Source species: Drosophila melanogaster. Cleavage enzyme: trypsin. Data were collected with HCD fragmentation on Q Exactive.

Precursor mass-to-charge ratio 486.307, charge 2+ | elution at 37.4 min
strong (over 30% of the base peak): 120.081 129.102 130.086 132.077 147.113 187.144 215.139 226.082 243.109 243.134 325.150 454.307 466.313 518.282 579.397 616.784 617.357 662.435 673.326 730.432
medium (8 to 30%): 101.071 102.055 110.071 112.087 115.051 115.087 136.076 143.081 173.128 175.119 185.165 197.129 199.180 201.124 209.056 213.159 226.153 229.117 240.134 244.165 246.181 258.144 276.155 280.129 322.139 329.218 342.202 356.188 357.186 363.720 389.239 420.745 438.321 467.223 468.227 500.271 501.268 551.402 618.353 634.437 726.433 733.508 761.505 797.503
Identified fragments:
ion	m/z
imm(R-NH3)	112.087
y1-H2O	129.102
y1-NH3	130.086
y1	147.113
y2	246.181
y3-CH4SO	329.218
b6^2	363.720
a4	438.321
parent-CH4SO^2	454.307
b4	466.313
a5	551.402
b5	579.397
b6-CH4SO	662.435
b6	726.433
b7-CH4SO	761.505
Likeliest peptide: RLPVIM[Oxidation]VK (0.99)
Elemental formula: C44H82N12O10S; Theoretical neutral mass: 970.5998 Da; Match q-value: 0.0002; From protein: U3 small nucleolar ribonucleoprotein protein IMP3 (mRpS4, Q7JZ53); Species: Drosophila melanogaster; Precursor neutral mass: 970.599 Da